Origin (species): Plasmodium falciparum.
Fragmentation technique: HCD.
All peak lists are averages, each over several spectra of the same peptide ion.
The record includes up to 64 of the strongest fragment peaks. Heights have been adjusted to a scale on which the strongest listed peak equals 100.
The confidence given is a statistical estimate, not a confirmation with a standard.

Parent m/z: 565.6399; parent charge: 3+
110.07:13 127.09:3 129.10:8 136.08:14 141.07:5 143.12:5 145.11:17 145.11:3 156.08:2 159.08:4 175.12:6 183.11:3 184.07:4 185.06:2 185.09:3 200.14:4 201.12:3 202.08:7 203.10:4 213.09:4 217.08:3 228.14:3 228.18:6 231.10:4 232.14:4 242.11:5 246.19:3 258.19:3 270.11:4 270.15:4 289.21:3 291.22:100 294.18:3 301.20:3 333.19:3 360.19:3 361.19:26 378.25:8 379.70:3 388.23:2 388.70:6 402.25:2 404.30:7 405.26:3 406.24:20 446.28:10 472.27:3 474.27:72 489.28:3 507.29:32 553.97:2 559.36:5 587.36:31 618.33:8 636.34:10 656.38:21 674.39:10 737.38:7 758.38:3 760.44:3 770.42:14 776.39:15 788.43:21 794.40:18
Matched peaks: 291.22 is y1 | 474.27 is b3 | 507.29 is y3 | 587.36 is b4 | 361.19 is b2 | 656.38 is b5-18 | 788.43 is b6 | 406.24 is y2 | 794.40 is y6 | 145.11 is cleaved tag | 776.39 is y6-18 | 770.42 is b6-18 | 446.28 is a3 | 674.39 is b5 | 636.34 is y4 | 618.33 is y4-18 | 202.08 is internal-SN | 737.38 is y5 | 388.70 is y6-18(2+) | 559.36 is a4 | 141.07 is internal-GT-18 | 200.14 is internal-NI-28 | 232.14 is b1 | 203.10 is internal-TE-28 | 213.09 is internal-TE-18 | 159.08 is internal-GT | 184.07 is internal-SN-18 | 231.10 is internal-TE | 760.44 is a6 | 201.12 is internal-IS | 360.19 is y5-18(2+) | 183.11 is internal-IS-18 | 489.28 is y3-18 | 228.14 is internal-NI | 333.19 is a2 | 217.08 is internal-TD | 388.23 is y2-18
Call: [+144.1021]-SELISNIGTETDK[+144.1021]
Conf.: 0.99
Modifications: an iTRAQ 4-plex tag on the N-terminus and an iTRAQ 4-plex tag on K13
Molecular formula: C66[13C]6H123N17[15N]2O27
Calculated monoisotopic mass: 1693.8978 Da
Share of listed intensity explained: 80%
Backbone bonds with an ion: 12 of 12